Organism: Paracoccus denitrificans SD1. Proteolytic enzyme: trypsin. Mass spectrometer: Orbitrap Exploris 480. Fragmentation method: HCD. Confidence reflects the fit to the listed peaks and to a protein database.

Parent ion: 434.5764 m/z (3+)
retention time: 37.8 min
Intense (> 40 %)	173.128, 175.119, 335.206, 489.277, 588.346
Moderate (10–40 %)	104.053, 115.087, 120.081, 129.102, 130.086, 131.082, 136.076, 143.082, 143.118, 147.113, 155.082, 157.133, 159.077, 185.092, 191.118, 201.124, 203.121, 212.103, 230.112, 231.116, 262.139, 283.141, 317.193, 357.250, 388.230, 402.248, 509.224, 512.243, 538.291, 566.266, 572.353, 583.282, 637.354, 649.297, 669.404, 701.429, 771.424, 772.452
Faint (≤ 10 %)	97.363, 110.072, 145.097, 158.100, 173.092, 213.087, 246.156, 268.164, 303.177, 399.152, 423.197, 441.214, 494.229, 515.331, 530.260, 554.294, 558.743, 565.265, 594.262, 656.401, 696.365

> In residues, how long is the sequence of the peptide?
Residues: 15.

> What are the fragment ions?
| m/z | ion |
|---|---|
| 115.09 | a2 |
| 143.08 | b2 |
| 175.12 | y1 |
| 212.10 | b3-H2O |
| 230.11 | b3 |
| 246.16 | y2 |
| 283.14 | b4-H2O |
| 317.19 | y3 |
| 388.23 | y4 |
| 489.28 | y5 |
| 512.24 | b7-H2O |
| 530.26 | b7 |
| 583.28 | b8-H2O |
| 588.35 | y6 |
| 696.37 | b9-H2O |
| 701.43 | y7 |

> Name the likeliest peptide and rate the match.
AASAAGTALVTAAAR
Confidence in the match: confident

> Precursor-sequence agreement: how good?
Using the theoretical m/z of 434.5772, one obtains an error of -2.0 ppm.

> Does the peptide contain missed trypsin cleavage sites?
Count: 0.

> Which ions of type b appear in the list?
b2, b3 and b7.

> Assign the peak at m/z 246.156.
It is y2 at m/z 246.156: the last 2 residues (AR), charge 1+.